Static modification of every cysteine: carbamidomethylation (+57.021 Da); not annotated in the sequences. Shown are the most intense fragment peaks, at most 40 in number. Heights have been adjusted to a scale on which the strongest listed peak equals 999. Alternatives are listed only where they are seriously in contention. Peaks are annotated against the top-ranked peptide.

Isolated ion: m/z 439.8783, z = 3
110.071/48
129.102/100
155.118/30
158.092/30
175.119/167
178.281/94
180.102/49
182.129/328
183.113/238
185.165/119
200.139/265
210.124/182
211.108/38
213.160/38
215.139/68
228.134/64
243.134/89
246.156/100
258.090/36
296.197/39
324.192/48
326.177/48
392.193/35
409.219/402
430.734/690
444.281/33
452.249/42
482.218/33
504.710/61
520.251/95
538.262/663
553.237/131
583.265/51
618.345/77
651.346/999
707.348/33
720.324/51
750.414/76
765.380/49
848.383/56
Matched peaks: y(1) +R (175.119); y(3) +FC (482.218); y(4) +T (583.265); y(5) +H (720.324); y(6) +Q (848.383); y(7) 2+ +C (504.710); y(8) 2+ +P (553.237); b(2) +VL (213.160); y(1)-NH3 (158.092); a(2) (185.165); imm H (110.071)
Best hit: VLPCQHTFCR
Confidence: fairly high, 90%
Mods: only the fixed ones
Chemical formula: C56H88N18O15S2
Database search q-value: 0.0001
From protein: E3 ubiquitin-protein ligase SH3RF3 (SH3RF3, Q8TEJ3)
Location: 70-79
Measured neutral mass: 1316.613 Da
Stretches of unproven order: V1-L2, F8-C9

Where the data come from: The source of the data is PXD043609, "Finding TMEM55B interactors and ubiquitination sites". The sample analysed here came from Homo sapiens. Experimental condition: strain: U2OS; material: cells; genotype: overexpression of TMEM55B-GFP; extract: GFP immunoprecipitation, gel bands. Digestion protease: trypsin. The instrument in this experiment was Orbitrap Fusion Lumos; ions were fragmented by HCD.